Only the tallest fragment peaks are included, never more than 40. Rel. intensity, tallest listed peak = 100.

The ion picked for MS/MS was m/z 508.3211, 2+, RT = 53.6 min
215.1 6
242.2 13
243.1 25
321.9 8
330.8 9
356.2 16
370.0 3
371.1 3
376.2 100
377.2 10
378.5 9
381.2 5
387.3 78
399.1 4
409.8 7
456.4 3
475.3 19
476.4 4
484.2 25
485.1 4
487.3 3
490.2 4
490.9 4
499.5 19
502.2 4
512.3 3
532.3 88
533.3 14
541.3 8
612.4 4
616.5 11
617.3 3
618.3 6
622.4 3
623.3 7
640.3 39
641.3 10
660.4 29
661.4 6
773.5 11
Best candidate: LELQGVK[+229.1629]
Confidence: 0.98
PTMs: a TMT 6/10/11-plex tag on K7; Calculated monoisotopic mass: 1014.6276 Da; Mass error: +0.0 ppm; Matched intensity: 85%; Cleavages seen: 5 of 6; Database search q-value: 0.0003; Protein's organism: Homo sapiens; Observed mass: 1014.628 Da; Stretches of unproven order: L1-E2
Fragment matches: 215.1 is a2, 243.1 is b2, 330.8 is y4++, 356.2 is b3, 376.2 is y1, 377.2 is y1 iso1, 387.3 is y5++, 475.3 is y2, 476.4 is y2 iso1, 484.2 is b4, 485.1 is b4 iso1, 499.5 is precursor-H2O++, 532.3 is y3, 533.3 is y3 iso1, 541.3 is b5, 612.4 is a6, 622.4 is b6-H2O, 623.3 is b6-NH3, 640.3 is b6, 641.3 is b6 iso1, 660.4 is y4, 661.4 is y4 iso1, 773.5 is y5

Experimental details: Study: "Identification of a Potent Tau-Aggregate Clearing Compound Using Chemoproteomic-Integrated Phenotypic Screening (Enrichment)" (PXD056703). Source species: Homo sapiens. Live SH-SY5Y cells treated with probe (5 µM) ± competitor (25 µM) 30 min; lysis, CuAAC click to biotin-azide, MeOH/CHCl3 precipitation, reduction/alkylation, streptavidin enrichment, on-bead trypsin digestion, TMT labelling, fractionation; Orbitrap Fusion Lumos. Experimental condition: strain: SH-SY5Y; material: cell lysate; extract: streptavidin enrichment of probe-labelled proteins. Enzyme used for proteolysis: trypsin. Tandem mass spectra were obtained on Orbitrap Fusion Lumos by means of CID fragmentation. MS2 resolution: low (0.5 m/z tolerance).